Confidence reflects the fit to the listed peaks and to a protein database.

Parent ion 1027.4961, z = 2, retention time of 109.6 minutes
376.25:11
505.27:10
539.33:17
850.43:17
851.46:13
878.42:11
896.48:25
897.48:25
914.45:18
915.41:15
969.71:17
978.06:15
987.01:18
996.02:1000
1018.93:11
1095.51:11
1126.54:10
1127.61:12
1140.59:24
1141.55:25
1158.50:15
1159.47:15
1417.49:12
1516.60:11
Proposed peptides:
1. (tmt)-GAFFM(ox)DEDEEVYK(tmt) (confidence 90%)
Modified residues: a TMT 6/10/11-plex tag on the N-terminus, oxidation on M5 and a TMT 6/10/11-plex tag on K13; Molecular formula: C87[13C]8H138N16[15N]2O30S; Intensity explained: 11%; Source protein: Microfibrillar-associated protein 1 (MFAP1, P55081); Species: Homo sapiens; Observed mass: 2052.978 Da; Order not shown by the fragments: G1-F3, F4-D6, E7-D8, E9-V11
Identified fragments: 376.25 y1, 539.33 y2, 1140.59 y7, 505.27 b3, 914.45 b6, 1158.50 b8, 897.48 b6-NH3, 1141.55 b8-NH3

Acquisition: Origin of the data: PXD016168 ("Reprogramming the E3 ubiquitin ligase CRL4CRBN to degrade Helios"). organism=Homo sapiens. Sample details: run type: fraction series; strain: Jurkat; material: cells; health: T-cell acute lymphoblastic leukemia cell line; time: 4 hours; tmt channels: vehicle (DMSO) x3, ALV1 1 µM, ALV2 1 µM; fraction: 3. The protein sample was treated with trypsin for digestion. Spectra were acquired by CID fragmentation; the instrument was Orbitrap Fusion Lumos. Fragments were measured at unit resolution, so match them within 0.5 m/z.